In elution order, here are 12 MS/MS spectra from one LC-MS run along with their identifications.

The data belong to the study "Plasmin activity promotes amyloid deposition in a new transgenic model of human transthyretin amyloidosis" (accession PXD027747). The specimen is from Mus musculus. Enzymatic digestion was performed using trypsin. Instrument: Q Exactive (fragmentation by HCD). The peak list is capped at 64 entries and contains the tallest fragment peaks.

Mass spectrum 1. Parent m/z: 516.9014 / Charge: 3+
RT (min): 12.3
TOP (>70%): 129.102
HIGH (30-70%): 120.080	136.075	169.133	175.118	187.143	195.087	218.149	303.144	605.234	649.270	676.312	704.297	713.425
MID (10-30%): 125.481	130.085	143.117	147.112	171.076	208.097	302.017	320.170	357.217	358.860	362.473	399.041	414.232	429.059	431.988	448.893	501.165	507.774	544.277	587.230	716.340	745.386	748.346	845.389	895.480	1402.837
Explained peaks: 175.12 is y1, 649.27 is y6, 748.35 is y7, 845.39 is y8, 208.10 is b3^2, 605.23 is b5, 704.30 is b6, 587.23 is b5-H2O
Proposed peptide: REECSVPVCGQEGR
Estimated confidence: 0.90
Other candidates: n/a
Modified residues: none | Backbone bonds with an ion: 6 of 13 | Source protein: Prothrombin (F2, P19221)

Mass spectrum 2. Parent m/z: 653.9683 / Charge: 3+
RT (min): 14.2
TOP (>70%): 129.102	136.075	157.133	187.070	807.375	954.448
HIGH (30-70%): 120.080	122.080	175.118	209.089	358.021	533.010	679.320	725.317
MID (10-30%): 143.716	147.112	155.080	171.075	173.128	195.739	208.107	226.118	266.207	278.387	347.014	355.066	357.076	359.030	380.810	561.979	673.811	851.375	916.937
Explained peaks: 175.12 is y1, 679.32 is y6, 807.38 is y7, 954.45 is y8, 673.81 is y12^2, 725.32 is y13^2, 226.12 is b2, 208.11 is b2-H2O, 209.09 is b2-NH3, 851.38 is b9-H2O, 120.08 is imm(F)
Proposed peptide: QPGEVCGPTHFQCVSTNR
Estimated confidence: 0.90
Other candidates: n/a
Modified residues: none | Backbone bonds with an ion: 7 of 17 | Source protein: Basement membrane-specific heparan sulfate proteoglycan core protein (Hspg2, Q05793)

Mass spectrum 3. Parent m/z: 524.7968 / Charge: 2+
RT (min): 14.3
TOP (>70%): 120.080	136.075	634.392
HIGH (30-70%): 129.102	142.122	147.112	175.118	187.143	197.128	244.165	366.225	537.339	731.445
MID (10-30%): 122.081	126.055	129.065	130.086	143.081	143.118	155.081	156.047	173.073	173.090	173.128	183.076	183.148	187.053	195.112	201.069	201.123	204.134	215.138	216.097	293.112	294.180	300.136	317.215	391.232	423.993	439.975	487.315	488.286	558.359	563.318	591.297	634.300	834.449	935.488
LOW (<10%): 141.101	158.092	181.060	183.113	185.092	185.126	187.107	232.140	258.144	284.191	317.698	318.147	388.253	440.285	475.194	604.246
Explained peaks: 147.11 is y1, 244.17 is y2, 440.29 is y4, 537.34 is y5, 634.39 is y6, 317.70 is y6^2, 731.45 is y7, 366.23 is y7^2, 834.45 is y8, 215.14 is b2, 318.15 is b3, 129.10 is y1-H2O, 130.09 is y1-NH3, 197.13 is b2-H2O, 300.14 is b3-H2O, 591.30 is b6-H2O, 187.14 is a2, 294.18 is internal-PPV, 391.23 is internal-PPPV, 488.29 is internal-PPPPV
Proposed peptide: ITCPPPPVPK
Estimated confidence: 0.99
Other candidates: n/a
Modified residues: none | Backbone bonds with an ion: 7 of 9

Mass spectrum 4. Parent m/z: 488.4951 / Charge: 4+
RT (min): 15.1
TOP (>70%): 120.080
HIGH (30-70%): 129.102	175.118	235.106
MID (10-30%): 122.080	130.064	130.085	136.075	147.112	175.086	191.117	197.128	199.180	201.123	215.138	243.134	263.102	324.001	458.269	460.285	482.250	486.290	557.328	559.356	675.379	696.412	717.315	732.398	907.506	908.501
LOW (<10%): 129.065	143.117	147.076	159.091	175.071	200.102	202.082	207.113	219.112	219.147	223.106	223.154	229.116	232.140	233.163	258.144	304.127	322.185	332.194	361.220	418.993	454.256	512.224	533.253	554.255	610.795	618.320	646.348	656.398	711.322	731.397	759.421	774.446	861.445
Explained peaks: 175.12 is y1, 361.22 is y3, 460.29 is y4, 559.36 is y5, 696.41 is y6, 907.51 is y8, 454.26 is y8^2, 263.10 is b2, 235.11 is a2, 322.19 is internal-HLA, 120.08 is imm(F)
Proposed peptide: DFASCHLAQAPNHVVVSR
Estimated confidence: 0.90
Other candidates: n/a
Modified residues: none | Backbone bonds with an ion: 7 of 17

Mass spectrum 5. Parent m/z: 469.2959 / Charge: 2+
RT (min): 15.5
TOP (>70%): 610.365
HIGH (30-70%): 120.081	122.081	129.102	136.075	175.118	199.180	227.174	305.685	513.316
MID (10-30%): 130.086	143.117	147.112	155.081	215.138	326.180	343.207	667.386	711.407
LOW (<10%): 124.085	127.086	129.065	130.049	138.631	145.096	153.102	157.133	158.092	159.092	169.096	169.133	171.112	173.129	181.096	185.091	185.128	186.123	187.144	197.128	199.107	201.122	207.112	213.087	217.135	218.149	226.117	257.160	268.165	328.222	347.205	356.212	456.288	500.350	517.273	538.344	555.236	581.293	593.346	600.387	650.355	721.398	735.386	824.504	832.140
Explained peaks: 175.12 is y1, 343.21 is y3, 456.29 is y4, 513.32 is y5, 257.16 is y5^2, 610.37 is y6, 305.69 is y6^2, 711.41 is y7, 356.21 is y7^2, 824.50 is y8, 227.17 is b2, 328.22 is b3, 158.09 is y1-NH3, 326.18 is y3-NH3, 593.35 is y6-NH3, 347.21 is y7-H2O^2, 199.18 is a2, 127.09 is internal-PG-CO, 143.12 is internal-GL-CO, 155.08 is internal-PG, 169.10 is internal-PA, 171.11 is internal-GL, 181.10 is internal-TP-H2O, 187.14 is internal-LT-CO, 197.13 is internal-LT-H2O, 199.11 is internal-TP, 215.14 is internal-LT, 268.17 is internal-PGL
Proposed peptide: LLTPGLPAR
Estimated confidence: 0.99
Other candidates: n/a
Modified residues: none | Backbone bonds with an ion: 7 of 8 | Source protein: Growth/differentiation factor 10 (Gdf10, P97737)

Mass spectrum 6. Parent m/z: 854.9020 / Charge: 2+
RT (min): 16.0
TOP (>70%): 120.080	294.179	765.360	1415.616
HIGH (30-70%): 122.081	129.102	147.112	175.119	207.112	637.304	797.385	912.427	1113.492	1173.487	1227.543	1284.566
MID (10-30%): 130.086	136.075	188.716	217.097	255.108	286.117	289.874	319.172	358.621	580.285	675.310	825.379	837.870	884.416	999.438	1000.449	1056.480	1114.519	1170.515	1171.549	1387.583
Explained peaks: 147.11 is y1, 294.18 is y2, 797.39 is y7, 884.42 is y8, 825.38 is b7, 912.43 is b8, 999.44 is b9, 1173.49 is b11, 1415.62 is b13, 129.10 is y1-H2O, 130.09 is y1-NH3, 255.11 is b2-NH3, 217.10 is internal-CL, 120.08 is imm(F)
Proposed peptide: DRDQPNVSSACLEFK
Estimated confidence: 0.90
Other candidates: n/a
Modified residues: none | Backbone bonds with an ion: 6 of 14 | Source protein: Cartilage intermediate layer protein 1 (Cilp, Q66K08)

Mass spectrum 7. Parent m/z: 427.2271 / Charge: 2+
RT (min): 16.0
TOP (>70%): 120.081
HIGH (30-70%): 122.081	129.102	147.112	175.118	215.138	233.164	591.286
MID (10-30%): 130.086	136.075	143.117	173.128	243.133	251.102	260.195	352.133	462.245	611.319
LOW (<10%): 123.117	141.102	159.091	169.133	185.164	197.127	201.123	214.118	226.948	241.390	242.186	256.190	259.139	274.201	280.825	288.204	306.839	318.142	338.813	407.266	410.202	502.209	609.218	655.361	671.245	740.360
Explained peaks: 147.11 is y1, 260.20 is y2, 407.27 is y3, 611.32 is y5, 740.36 is y6, 243.13 is b2, 129.10 is y1-H2O, 130.09 is y1-NH3, 242.19 is y2-H2O, 215.14 is a2, 352.13 is internal-TCF, 120.08 is imm(F)
Proposed peptide: LETCFLK
Estimated confidence: 0.98
Other candidates: n/a
Modified residues: none | Backbone bonds with an ion: 5 of 6 | Source protein: Fibrillin-1 (Fbn1, Q61554)

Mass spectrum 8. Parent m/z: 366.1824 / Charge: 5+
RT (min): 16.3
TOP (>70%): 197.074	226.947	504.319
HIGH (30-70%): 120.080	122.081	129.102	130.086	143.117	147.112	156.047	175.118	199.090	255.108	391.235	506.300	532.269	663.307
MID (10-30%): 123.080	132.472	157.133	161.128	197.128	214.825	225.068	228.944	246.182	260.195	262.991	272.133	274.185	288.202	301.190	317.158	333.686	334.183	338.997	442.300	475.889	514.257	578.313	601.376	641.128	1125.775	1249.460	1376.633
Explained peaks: 175.12 is y1, 274.19 is y2, 532.27 is y4, 663.31 is y5, 272.13 is b2, 514.26 is b4, 255.11 is b2-NH3
Proposed peptide: DRLEEVREHMEEVR
Estimated confidence: 0.90
Other candidates: n/a
Modified residues: none | Backbone bonds with an ion: 6 of 13 | Source protein: Apolipoprotein E (Apoe, P08226)

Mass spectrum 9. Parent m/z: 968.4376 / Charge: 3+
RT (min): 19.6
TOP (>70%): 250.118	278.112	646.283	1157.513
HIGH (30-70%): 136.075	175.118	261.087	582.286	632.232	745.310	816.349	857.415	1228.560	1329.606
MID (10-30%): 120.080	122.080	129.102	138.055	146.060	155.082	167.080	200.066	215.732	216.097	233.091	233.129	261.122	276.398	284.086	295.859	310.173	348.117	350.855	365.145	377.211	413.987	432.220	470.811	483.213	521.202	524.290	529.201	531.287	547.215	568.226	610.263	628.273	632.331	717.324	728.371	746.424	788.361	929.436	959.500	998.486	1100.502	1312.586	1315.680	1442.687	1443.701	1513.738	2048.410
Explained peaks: 175.12 is y1, 377.21 is y3, 524.29 is y4, 728.37 is y6, 857.42 is y7, 1100.50 is y9, 1157.51 is y10, 1228.56 is y11, 1329.61 is y12, 1442.69 is y13, 1513.74 is y14, 547.22 is b6, 646.28 is b7, 1312.59 is y12-NH3, 529.20 is b6-H2O, 582.29 is b7-CH4SO, 628.27 is b7-H2O, 632.23 is internal-PGDSM[Oxidation]Q, 120.08 is imm(F), 1443.70 is y13+i
Proposed peptide: M[Oxidation]GPSSAVPGDSM[Oxidation]QLAITAGNEEGFFTTR
Estimated confidence: 0.85
Other candidates: M[Oxidation]GPSSAVP[Oxidation]GDSMQLAITAGNEEGFFTTR (0.05)
Modified residues: oxidation on M1 and oxidation on M12 | Backbone bonds with an ion: 13 of 27 | Source protein: Isoform C of Fibulin-1 (Fbln1, Q08879-2)

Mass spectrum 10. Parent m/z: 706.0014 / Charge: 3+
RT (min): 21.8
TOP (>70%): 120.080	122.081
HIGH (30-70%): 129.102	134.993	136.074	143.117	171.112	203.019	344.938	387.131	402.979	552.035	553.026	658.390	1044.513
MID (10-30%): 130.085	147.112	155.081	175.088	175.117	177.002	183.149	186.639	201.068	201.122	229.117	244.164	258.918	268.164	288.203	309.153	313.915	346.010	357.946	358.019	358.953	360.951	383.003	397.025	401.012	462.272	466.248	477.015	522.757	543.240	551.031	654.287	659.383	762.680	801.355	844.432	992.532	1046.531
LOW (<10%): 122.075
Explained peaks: 147.11 is y1, 244.16 is y2, 462.27 is y4, 658.39 is y6, 1044.51 is y10, 522.76 is y10^2, 171.11 is b2, 129.10 is y1-H2O, 130.09 is y1-NH3, 143.12 is a2, 268.16 is internal-PVA, 387.13 is internal-PCAD, 120.08 is imm(F)
Proposed peptide: AVSSFFSGSCVPCADPVAFPK
Estimated confidence: 0.90
Other candidates: n/a
Modified residues: none | Backbone bonds with an ion: 6 of 20

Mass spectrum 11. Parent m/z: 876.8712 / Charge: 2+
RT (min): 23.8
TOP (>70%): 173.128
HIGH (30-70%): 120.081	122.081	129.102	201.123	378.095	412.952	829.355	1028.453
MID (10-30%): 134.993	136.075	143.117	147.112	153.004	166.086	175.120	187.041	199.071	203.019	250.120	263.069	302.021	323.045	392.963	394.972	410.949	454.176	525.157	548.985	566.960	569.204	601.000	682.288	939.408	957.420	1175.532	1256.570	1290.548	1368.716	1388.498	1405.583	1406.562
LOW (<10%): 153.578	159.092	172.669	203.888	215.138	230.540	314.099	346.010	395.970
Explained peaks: 147.11 is y1, 250.12 is y2, 454.18 is y4, 569.20 is y5, 682.29 is y6, 829.36 is y7, 957.42 is y8, 1028.45 is y9, 1175.53 is y10, 1290.55 is y11, 1405.58 is y12, 201.12 is b2, 129.10 is y1-H2O, 939.41 is y8-H2O, 173.13 is a2, 263.07 is internal-M[Oxidation]D, 378.10 is internal-M[Oxidation]DD, 120.08 is imm(F)
Proposed peptide: TVM[Oxidation]DDFAQFLDTCCK
Estimated confidence: 0.99
Other candidates: n/a
Modified residues: oxidation on M3 | Backbone bonds with an ion: 12 of 14 | Source protein: Albumin (Alb, P07724)

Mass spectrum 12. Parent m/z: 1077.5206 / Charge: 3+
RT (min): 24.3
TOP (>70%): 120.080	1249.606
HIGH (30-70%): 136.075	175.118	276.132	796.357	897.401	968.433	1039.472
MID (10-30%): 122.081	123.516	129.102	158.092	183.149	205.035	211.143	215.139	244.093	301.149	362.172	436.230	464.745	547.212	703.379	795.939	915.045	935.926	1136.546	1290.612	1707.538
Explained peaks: 175.12 is y1, 436.23 is y3, 276.13 is y4^2, 796.36 is y7, 897.40 is y8, 968.43 is y9, 1039.47 is y10, 703.38 is b7, 1249.61 is b12, 158.09 is y1-NH3, 183.15 is internal-PL-CO, 211.14 is internal-PL, 244.09 is internal-QD, 120.08 is imm(F)
Proposed peptide: GSLFQVASLQDCFLQQSEPLAATSTGDFNR
Estimated confidence: 0.90
Other candidates: n/a
Modified residues: none | Backbone bonds with an ion: 9 of 29 | Source protein: Thrombospondin-4 (Thbs4, Q9Z1T2)